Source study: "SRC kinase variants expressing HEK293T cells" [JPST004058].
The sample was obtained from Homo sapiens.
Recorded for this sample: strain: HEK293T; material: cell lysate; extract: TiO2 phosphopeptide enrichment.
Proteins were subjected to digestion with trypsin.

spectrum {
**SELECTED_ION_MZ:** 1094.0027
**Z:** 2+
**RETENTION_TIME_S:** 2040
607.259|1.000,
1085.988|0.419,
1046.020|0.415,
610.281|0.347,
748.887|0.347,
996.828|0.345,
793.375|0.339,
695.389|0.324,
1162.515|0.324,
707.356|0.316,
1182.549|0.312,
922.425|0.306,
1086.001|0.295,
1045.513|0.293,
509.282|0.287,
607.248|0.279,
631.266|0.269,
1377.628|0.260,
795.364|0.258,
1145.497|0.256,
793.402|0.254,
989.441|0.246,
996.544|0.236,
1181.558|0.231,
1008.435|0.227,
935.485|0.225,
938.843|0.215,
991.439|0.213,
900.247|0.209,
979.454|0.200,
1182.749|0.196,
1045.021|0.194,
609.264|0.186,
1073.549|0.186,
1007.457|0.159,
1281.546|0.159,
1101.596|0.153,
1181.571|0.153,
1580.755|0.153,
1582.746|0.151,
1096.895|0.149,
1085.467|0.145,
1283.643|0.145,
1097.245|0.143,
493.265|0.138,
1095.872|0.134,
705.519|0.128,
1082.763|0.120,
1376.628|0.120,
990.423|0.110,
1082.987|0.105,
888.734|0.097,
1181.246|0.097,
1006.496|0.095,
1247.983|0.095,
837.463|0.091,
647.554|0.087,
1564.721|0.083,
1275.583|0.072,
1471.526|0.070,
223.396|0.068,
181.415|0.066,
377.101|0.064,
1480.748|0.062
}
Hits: {"TSASEGNPYVSSTLSVPAS[+79.9663]PR": 0.90}
Modified residues: phosphorylation on S19; Precursor mass error: +0.7 ppm; Explained intensity: 30%; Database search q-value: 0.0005; From protein: Pleckstrin homology-like domain family B member 2 (PHLDB2, Q86SQ0); Residues: 316-336; Measured neutral mass: 2185.991 Da
Identified fragments:
  607.26 y5
  793.38 y7
  1181.56 y11
  1281.55 b13
  1580.76 b16
  509.28 y5-H3PO4
  695.39 y7-H3PO4
  996.54 y10-H3PO4
  991.44 y19-NH3++
  1162.52 b12-H2O
  1376.63 b14-H2O
  1377.63 b14-NH3
  1045.02 prec-H3PO4++
  1085.47 prec-NH3++